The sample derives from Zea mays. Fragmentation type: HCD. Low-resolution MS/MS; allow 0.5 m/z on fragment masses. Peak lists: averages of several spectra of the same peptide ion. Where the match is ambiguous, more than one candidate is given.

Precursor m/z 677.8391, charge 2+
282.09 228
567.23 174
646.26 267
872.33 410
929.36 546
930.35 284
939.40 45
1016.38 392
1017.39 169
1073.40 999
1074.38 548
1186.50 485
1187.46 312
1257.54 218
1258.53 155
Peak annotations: y7 (646.26) | y9 +PE (872.33) | y10 +G (929.36) | y11 +S (1016.38) | y12 +G (1073.40) | y13 +L (1186.50) | y14 +A (1257.54) | b3 +PAL (282.09) | a11 (939.40) | y10 iso1 (930.35) | y11 iso1 (1017.39) | y12 iso1 (1074.38) | y13 iso1 (1187.46) | y14 iso1 (1258.53)
Top hit: PALGSGPENGSGGVR
Estimated confidence: 0.99
Other candidates: none
Backbone bonds with an ion: 7 of 14; Stretches of unproven order: P7-E8, N9-R15